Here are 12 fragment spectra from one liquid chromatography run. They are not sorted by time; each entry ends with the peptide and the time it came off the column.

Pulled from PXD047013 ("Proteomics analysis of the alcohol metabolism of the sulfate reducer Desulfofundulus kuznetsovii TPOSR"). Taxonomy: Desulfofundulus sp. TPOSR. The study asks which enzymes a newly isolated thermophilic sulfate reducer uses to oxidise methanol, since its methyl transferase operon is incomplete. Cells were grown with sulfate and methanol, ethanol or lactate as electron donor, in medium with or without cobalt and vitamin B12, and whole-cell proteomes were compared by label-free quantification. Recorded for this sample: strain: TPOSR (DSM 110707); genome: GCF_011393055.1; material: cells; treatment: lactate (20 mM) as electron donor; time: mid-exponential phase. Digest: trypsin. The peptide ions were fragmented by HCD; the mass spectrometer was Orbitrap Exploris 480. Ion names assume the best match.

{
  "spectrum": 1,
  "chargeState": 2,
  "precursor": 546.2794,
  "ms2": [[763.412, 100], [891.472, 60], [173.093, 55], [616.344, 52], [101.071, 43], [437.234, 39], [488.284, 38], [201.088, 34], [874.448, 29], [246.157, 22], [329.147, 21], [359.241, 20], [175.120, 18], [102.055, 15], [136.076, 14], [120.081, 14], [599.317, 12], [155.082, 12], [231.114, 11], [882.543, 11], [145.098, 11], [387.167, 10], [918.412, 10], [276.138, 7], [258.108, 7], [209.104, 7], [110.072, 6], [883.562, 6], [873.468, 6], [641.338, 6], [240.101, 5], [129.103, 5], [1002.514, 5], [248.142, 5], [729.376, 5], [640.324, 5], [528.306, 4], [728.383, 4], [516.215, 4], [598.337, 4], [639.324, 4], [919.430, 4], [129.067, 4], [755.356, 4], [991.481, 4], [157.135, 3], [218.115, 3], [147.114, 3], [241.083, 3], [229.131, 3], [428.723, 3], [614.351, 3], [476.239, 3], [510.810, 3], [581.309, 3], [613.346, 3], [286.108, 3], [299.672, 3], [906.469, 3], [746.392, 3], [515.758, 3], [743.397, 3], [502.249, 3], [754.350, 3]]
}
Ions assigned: y(1) +R at 175.120 | y(2) +A at 246.157 | y(3) +L at 359.241 | y(4) +E at 488.284 | y(5) +Q at 616.344 | y(6) +F at 763.412 | y(7) +Q at 891.472 | b(2) +AE at 201.088 | b(3) +Q at 329.147 | y(2)-NH3 at 229.131 | y(5)-H2O at 598.337 | y(5)-NH3 at 599.317 | y(5)-H2O++ at 299.672 | y(6)-NH3 at 746.392 | y(7)-H2O at 873.468 | y(7)-NH3 at 874.448 | y(7)-H2O++ at 437.234 | y(8)-NH3++ at 502.249 | a(2) at 173.093 | internal EQ-H2O at 240.101 | internal QF-CO at 248.142 | internal EQ at 258.108 | internal QF at 276.138 | imm(Q) at 101.071 | imm(E) at 102.055 | imm(F) at 120.081
Best match: AEQFQELAR
Confidence in the match: confident, 99%
Elution time: 20.2 minutes

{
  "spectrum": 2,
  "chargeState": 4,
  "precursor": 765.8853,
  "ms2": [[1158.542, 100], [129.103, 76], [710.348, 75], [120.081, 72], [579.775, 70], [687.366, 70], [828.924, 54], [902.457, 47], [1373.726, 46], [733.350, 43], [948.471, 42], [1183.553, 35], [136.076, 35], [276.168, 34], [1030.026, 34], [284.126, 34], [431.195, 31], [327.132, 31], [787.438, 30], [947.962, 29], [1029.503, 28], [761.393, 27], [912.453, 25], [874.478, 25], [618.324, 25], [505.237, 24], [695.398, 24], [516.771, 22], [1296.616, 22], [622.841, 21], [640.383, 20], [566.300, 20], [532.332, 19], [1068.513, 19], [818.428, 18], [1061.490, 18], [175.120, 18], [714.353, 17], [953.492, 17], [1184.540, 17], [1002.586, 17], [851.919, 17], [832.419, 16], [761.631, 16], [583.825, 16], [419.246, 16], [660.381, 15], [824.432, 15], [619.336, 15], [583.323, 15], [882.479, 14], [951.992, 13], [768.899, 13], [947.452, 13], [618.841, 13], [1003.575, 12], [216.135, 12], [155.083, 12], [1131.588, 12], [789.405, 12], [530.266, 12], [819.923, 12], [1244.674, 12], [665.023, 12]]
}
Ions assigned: y(1) +R at 175.120 | y(2) +T at 276.168 | y(5) +GGD at 505.237 | y(6) +L at 618.324 | y(7) +D at 733.350 | y(8) +V at 832.419 | y(9) +D at 947.452 | y(10) +N at 1061.490 | y(11) +P at 1158.542 | y(11)++ at 579.775 | b(9)++ at 516.771 | b(10) +V at 1131.588 | b(10)++ at 566.300 | b(11) +L at 1244.674 | b(11)++ at 622.841 | b(12) +E at 1373.726 | b(12)++ at 687.366 | b(15)++ +PGE at 828.924 | b(16)++ +F at 902.457 | b(17)++ +V at 951.992 | y(4)-NH3 at 431.195 | b(15)-H2O++ at 819.923 | parent-NH3++++ at 761.631 | internal PG at 155.083 | internal EPG at 284.126 | internal PND at 327.132 | internal PGEFV at 530.266 | imm(F) at 120.081
Best match: EGRHPVVEQVLEPGEFVPNDVDLGGDTR
Confidence in the match: confident, 99%
Further peaks fit a co-eluting peptide: VGDRVLFSKYAGNEVKIDDEEYLIMR, 4+, precursor 765.65. Ions: y(3) at 419.246 | y(4) at 532.332 | b(6) at 640.383 | y(5) at 695.398 | y(6) at 824.432 | b(8) at 874.478 | y(8) at 1068.513 | y(10) at 1296.616
Elution time: 32.7 minutes

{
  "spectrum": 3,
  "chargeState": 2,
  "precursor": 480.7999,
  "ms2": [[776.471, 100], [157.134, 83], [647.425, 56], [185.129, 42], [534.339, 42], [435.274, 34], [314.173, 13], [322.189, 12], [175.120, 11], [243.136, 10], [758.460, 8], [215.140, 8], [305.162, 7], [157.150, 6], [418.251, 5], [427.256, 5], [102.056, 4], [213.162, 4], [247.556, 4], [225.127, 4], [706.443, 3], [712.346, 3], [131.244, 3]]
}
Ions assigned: y(1) +R at 175.120 | y(2) +F at 322.189 | y(3) +L at 435.274 | y(4) +V at 534.339 | y(5) +L at 647.425 | y(6) +E at 776.471 | b(2) +AL at 185.129 | b(3) +E at 314.173 | b(4) +L at 427.256 | y(2)-NH3 at 305.162 | y(3)-NH3 at 418.251 | y(6)-H2O at 758.460 | a(2) at 157.134 | internal LV at 213.162 | internal LE-CO at 215.140 | internal LE-H2O at 225.127 | internal LE at 243.136 | imm(E) at 102.056
Best match: ALELVLFR
Confidence in the match: confident, 99%
Elution time: 39.2 minutes

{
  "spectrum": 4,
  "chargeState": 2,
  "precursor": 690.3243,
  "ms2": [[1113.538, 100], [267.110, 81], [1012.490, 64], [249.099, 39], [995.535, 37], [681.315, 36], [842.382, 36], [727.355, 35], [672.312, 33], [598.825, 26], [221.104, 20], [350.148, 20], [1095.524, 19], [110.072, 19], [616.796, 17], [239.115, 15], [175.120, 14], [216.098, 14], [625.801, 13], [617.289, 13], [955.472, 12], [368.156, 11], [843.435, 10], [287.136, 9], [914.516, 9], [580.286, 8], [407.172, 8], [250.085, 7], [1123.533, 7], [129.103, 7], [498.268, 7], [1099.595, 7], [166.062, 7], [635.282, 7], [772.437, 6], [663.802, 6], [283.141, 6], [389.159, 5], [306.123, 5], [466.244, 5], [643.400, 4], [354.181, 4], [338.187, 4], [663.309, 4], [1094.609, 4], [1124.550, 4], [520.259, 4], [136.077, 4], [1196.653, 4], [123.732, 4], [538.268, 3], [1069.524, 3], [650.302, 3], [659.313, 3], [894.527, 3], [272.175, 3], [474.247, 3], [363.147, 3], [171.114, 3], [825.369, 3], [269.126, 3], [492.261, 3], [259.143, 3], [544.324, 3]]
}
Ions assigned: y(1) +R at 175.120 | y(2) +Y at 338.187 | y(3) +Q at 466.244 | y(4) +N at 580.286 | y(5) +F at 727.355 | y(6) +D at 842.382 | y(7) +L at 955.472 | y(8) +G at 1012.490 | y(9) +T at 1113.538 | y(10)++ +H at 625.801 | b(2) +EH at 267.110 | b(3) +T at 368.156 | b(5) +GL at 538.268 | y(9)-H2O at 1095.524 | y(10)-H2O++ at 616.796 | y(10)-NH3++ at 617.289 | b(2)-H2O at 249.099 | b(3)-H2O at 350.148 | b(4)-H2O at 407.172 | b(5)-H2O at 520.259 | b(6)-H2O at 635.282 | a(2) at 239.115 | parent-H2O++ at 681.315 | internal GL at 171.114 | imm(H) at 110.072 | imm(Y) at 136.077
Best match: EHTGLDFNQYR
Confidence in the match: confident, 99%
Elution time: 21.8 minutes

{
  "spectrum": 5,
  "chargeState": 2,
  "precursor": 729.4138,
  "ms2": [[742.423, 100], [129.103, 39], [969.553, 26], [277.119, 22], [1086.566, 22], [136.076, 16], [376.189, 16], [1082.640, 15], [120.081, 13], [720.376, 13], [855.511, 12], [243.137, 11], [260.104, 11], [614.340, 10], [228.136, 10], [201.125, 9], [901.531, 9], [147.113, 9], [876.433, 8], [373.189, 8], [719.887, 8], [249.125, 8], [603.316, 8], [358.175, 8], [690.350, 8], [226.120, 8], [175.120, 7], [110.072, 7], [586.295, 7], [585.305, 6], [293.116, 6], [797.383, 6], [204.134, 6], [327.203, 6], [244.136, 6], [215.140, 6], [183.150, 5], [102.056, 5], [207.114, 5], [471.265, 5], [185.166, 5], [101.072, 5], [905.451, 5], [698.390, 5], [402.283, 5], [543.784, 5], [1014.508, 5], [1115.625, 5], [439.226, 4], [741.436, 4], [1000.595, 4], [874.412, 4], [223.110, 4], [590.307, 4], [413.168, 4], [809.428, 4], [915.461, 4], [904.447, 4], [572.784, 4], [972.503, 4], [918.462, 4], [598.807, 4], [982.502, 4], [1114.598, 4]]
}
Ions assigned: y(1) +K at 147.113 | y(3) +RV at 402.283 | y(7) at 742.423 | y(8) +I at 855.511 | y(9) +N at 969.553 | y(10) +L at 1082.640 | b(2) +EF at 277.119 | b(3) +V at 376.189 | b(5) +LN at 603.316 | y(1)-H2O at 129.103 | b(3)-H2O at 358.175 | b(4)-H2O at 471.265 | b(5)-H2O at 585.305 | b(5)-NH3 at 586.295 | b(6)-H2O at 698.390 | a(1) at 102.056 | a(2) at 249.125 | internal PGA at 226.120 | internal LN at 228.136 | internal VLN at 327.203 | imm(F) at 120.081
Best match: EFVLNIPGADRVK
Confidence in the match: confident, 99%
Elution time: 30.2 minutes

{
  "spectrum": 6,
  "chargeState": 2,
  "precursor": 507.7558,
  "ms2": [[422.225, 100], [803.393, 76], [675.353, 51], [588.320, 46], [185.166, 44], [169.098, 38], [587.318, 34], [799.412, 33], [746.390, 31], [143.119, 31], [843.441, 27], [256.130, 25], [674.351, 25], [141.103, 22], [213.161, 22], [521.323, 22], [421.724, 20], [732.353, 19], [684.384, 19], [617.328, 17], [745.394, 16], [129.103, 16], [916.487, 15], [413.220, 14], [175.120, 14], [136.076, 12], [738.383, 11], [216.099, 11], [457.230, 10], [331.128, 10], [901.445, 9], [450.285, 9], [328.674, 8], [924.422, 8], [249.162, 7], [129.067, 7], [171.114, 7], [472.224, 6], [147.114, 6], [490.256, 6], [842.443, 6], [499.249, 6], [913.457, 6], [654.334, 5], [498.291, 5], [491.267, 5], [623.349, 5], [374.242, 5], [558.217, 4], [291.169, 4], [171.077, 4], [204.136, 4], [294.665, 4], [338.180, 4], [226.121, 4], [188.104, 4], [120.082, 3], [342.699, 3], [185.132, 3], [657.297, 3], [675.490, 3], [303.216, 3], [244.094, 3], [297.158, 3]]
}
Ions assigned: y(1) +R at 175.120 | y(2) +K at 303.216 | y(3) +F at 450.285 | y(4) +A at 521.323 | y(5) +Y at 684.384 | y(5)++ at 342.699 | y(6) +D at 799.412 | y(7) +N at 913.457 | y(7)++ at 457.230 | b(2) +TN at 216.099 | b(3) +D at 331.128 | a(2) at 188.104 | parent-NH3++ at 499.249 | imm(F) at 120.082 | imm(Y) at 136.076
Best match: TNDYAFKR
Confidence in the match: confident, 99%
Further peaks fit a co-eluting peptide: GLPASPGAASGK, 2+, precursor 506.78. Ions: y(1) at 147.114 | b(2) at 171.114 | y(2) at 204.136 | y(3) at 291.169 | y(7) at 587.318 | y(8) at 674.351 | y(10) at 842.443
Elution time: 12.7 minutes

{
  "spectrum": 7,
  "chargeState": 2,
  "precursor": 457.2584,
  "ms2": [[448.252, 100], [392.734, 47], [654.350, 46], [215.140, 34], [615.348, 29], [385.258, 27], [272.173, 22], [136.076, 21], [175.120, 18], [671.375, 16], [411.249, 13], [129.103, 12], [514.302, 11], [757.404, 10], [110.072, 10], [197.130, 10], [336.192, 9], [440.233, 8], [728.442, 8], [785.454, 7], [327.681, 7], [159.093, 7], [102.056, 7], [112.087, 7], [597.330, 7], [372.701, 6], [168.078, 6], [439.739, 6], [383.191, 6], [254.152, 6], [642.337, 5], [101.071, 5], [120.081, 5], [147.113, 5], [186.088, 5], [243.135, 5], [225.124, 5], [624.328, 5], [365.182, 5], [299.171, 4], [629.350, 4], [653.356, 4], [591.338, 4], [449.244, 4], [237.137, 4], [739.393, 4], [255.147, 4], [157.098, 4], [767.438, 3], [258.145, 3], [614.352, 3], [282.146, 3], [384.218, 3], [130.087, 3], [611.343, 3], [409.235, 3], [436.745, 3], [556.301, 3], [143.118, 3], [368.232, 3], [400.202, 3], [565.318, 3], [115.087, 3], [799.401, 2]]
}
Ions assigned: y(1) +R at 175.120 | y(3) +PL at 385.258 | y(4) +E at 514.302 | y(5) +T at 615.348 | y(6) +I at 728.442 | y(7) +G at 785.454 | b(2) +QG at 186.088 | b(3) +I at 299.171 | b(7) at 739.393 | y(3)-NH3 at 368.232 | y(5)-H2O at 597.330 | y(7)-H2O at 767.438 | b(2)-H2O at 168.078 | b(3)-NH3 at 282.146 | b(4)-NH3 at 383.191 | a(1) at 101.071 | parent-H2O++ at 448.252 | imm(E) at 102.056 | imm(R-NH3) at 112.087
Best match: QGITEPLR
Confidence in the match: probable, 85%
Also possible: another sequence or form [unlikely, 15%]
Elution time: 17.0 minutes

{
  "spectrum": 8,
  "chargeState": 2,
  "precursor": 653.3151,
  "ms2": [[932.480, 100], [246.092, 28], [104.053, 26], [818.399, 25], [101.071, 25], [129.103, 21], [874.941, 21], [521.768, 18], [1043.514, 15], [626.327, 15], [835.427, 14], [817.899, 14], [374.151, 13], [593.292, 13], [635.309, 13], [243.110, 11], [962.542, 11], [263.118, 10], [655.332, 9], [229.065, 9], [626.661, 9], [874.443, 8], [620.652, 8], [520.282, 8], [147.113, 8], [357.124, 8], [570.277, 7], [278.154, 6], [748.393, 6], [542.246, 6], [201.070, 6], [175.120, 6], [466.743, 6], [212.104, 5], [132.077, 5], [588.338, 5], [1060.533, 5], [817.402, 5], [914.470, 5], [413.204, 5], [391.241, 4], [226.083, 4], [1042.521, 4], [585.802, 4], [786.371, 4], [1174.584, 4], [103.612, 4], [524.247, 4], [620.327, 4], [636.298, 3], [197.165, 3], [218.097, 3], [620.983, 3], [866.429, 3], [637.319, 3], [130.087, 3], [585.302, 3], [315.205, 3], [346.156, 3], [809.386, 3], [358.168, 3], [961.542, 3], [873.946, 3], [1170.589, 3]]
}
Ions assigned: y(1) +K at 147.113 | y(2) +M at 278.154 | y(3) +L at 391.241 | y(4) +E at 520.282 | y(5) +D at 635.309 | y(6) +L at 748.393 | y(7) +S at 835.427 | y(8) +P at 932.480 | y(8)++ at 466.743 | y(9) +Q at 1060.533 | y(10) +N at 1174.584 | b(2) +MN at 246.092 | b(3) +Q at 374.151 | y(1)-H2O at 129.103 | y(1)-NH3 at 130.087 | y(7)-NH3 at 818.399 | y(8)-H2O at 914.470 | y(9)-H2O at 1042.521 | y(9)-NH3 at 1043.514 | y(9)-H2O++ at 521.768 | b(2)-NH3 at 229.065 | b(3)-NH3 at 357.124 | a(2) at 218.097 | a(3) at 346.156 | internal NQ at 243.110 | internal PSLD at 413.204 | internal PSLDE at 542.246 | internal PSLDEL at 655.332 | imm(Q) at 101.071 | imm(M) at 104.053
Best match: MNQPSLDELMK
Confidence in the match: confident, 99%
Elution time: 30.5 minutes

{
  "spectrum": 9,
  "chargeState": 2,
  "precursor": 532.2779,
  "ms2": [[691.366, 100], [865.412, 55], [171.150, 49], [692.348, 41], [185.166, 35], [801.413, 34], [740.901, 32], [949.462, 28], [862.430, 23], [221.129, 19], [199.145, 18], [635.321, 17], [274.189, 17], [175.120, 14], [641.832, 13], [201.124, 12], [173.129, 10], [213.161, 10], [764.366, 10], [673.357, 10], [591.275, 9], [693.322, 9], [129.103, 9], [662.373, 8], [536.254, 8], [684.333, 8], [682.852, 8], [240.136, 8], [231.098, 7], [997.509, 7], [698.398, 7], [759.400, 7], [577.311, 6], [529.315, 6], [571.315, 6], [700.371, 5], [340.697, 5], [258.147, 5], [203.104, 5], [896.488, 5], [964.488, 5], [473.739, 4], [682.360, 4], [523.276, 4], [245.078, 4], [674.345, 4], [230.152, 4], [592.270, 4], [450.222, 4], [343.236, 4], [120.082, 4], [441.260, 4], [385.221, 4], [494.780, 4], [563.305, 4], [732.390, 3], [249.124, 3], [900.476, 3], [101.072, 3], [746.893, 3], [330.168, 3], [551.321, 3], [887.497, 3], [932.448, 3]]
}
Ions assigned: y(1) +R at 175.120 | y(2) +V at 274.189 | y(4) +M(ox)D at 536.254 | y(5) +V at 635.321 | y(6) +E at 764.366 | y(7) +T at 865.412 | y(8) +V at 964.488 | b(2) +VV at 199.145 | y(7)-CH4SO at 801.413 | y(8)-CH4SO at 900.476 | y(8)-H2O++ at 473.739 | a(2) at 171.150 | parent-H2O++ at 523.276 | internal VTE at 330.168
Best match: VVTEVM(ox)DVR
Confidence in the match: confident, 99%
Elution time: 14.4 minutes

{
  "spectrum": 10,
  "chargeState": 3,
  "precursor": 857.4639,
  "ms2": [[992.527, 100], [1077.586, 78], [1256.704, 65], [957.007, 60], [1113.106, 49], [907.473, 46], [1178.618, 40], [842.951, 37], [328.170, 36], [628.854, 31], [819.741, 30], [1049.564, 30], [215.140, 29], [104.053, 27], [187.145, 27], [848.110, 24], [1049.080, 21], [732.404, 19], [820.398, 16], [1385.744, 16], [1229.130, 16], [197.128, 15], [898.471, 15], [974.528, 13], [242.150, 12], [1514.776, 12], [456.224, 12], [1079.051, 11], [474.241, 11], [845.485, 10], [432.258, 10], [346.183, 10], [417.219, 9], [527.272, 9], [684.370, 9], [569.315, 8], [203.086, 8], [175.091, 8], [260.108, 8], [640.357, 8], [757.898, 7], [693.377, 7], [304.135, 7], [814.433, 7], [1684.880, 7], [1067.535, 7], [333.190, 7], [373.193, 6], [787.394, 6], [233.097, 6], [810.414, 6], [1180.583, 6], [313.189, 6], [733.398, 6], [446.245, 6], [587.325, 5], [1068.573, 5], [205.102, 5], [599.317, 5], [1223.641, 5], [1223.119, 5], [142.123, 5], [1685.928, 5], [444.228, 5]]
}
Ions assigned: y(3) +TGR at 333.190 | y(4) +V at 432.258 | y(7) +SNV at 732.404 | y(8) +I at 845.485 | y(9) +E at 974.528 | y(12) +PGK at 1256.704 | y(12)++ at 628.854 | y(13) +E at 1385.744 | y(13)++ at 693.377 | y(14) +E at 1514.776 | y(14)++ at 757.898 | y(15)++ +L at 814.433 | y(16) +G at 1684.880 | y(16)++ at 842.951 | y(17)++ +E at 907.473 | y(18)++ +V at 957.007 | y(19)++ +A at 992.527 | y(21)++ +GL at 1077.586 | y(22)++ +A at 1113.106 | y(23)++ +M at 1178.618 | b(2) +LT at 215.140 | b(3) +M at 346.183 | b(4) +A at 417.219 | b(5) +G at 474.241 | b(6) +L at 587.325 | y(13)-H2O++ at 684.370 | y(17)-H2O++ at 898.471 | y(21)-H2O++ at 1068.573 | b(2)-H2O at 197.128 | b(3)-H2O at 328.170 | b(6)-H2O at 569.315 | b(7)-H2O at 640.357 | a(2) at 187.145 | a(5) at 446.245 | internal MA-CO at 175.091 | internal MA at 203.086 | internal TM-CO at 205.102 | internal TM at 233.097 | internal AGL at 242.150 | internal MAG at 260.108 | internal TMA at 304.135 | internal NVV at 313.189 | internal MAGL at 373.193 | imm(M) at 104.053
Best match: LTMAGLAVEGLEEPGKEISNVVTGR
Confidence in the match: probable, 90%
Elution time: 44.4 minutes

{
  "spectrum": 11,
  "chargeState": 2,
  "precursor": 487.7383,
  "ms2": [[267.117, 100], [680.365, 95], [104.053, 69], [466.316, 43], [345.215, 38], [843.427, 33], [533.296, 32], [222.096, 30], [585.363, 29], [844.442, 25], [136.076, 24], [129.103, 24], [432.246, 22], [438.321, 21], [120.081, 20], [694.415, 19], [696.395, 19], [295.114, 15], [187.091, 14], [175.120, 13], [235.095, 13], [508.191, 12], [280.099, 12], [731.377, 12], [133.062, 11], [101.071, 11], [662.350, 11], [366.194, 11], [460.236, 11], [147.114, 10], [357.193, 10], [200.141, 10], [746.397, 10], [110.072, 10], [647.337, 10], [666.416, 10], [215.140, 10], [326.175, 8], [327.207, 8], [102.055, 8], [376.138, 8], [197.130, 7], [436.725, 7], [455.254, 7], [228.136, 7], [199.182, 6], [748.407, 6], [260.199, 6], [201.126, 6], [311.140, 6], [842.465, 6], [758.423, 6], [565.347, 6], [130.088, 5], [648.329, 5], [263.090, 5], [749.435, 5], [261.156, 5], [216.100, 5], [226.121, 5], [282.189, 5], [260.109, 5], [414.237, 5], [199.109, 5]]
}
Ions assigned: y(1) +K at 147.114 | y(3) +PT at 345.215 | y(4) +S at 432.246 | y(5) +T at 533.296 | y(6) +F at 680.365 | y(7) +Y at 843.427 | b(2) +MY at 295.114 | y(1)-H2O at 129.103 | y(1)-NH3 at 130.088 | y(3)-H2O at 327.207 | y(4)-H2O at 414.237 | y(6)-H2O at 662.350 | a(2) at 267.117 | internal PT at 199.109 | internal YF at 311.140 | imm(M) at 104.053 | imm(F) at 120.081 | imm(Y) at 136.076
Best match: MYFTSPTK
Confidence in the match: confident, 99%
Elution time: 20.8 minutes

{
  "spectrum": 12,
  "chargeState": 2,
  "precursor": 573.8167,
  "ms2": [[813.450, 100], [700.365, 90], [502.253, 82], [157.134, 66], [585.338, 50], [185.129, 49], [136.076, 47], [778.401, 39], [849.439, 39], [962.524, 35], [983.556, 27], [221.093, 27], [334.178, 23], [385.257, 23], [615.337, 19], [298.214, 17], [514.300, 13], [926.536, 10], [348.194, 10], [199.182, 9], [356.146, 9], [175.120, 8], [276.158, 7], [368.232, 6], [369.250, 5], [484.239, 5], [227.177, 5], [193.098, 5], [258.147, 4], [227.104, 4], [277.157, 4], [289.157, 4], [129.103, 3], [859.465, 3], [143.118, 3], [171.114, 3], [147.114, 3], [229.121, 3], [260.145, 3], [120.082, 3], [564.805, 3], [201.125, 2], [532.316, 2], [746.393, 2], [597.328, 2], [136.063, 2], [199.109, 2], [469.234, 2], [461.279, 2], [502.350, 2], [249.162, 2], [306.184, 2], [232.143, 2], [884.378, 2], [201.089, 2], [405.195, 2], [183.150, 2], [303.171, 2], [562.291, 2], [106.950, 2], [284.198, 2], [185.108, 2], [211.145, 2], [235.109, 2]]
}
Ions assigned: y(1) +R at 175.120 | y(3) +PI at 385.257 | y(4) +E at 514.300 | y(5) +A at 585.338 | y(6) +D at 700.365 | y(7) +L at 813.450 | y(8) +I at 926.536 | y(9) +G at 983.556 | b(2) +YG at 221.093 | b(3) +I at 334.178 | b(5) +LD at 562.291 | y(3)-NH3 at 368.232 | a(2) at 193.098 | a(3) at 306.184 | parent-H2O++ at 564.805 | internal GI-CO at 143.118 | internal GI at 171.114 | internal PI-CO at 183.150 | internal EP-CO at 199.109 | internal IL-CO at 199.182 | internal AE at 201.089 | internal LD-CO at 201.125 | internal PI at 211.145 | internal EP at 227.104 | internal IL at 227.177 | internal LD at 229.121 | internal GIL at 284.198 | imm(Y) at 136.076
Best match: YGILDAEPIR
Confidence in the match: confident, 99%
Further peaks fit a co-eluting peptide: AILAYLPEEK, 2+, precursor 573.83. Ions: y(1) at 147.114 | b(2) at 185.129 | y(2) at 276.158 | b(3) at 298.214 | b(4) at 369.250 | y(4) at 502.253 | b(5) at 532.316 | y(5) at 615.337 | y(6) at 778.401 | y(7) at 849.439 | y(8) at 962.524
Elution time: 29.8 minutes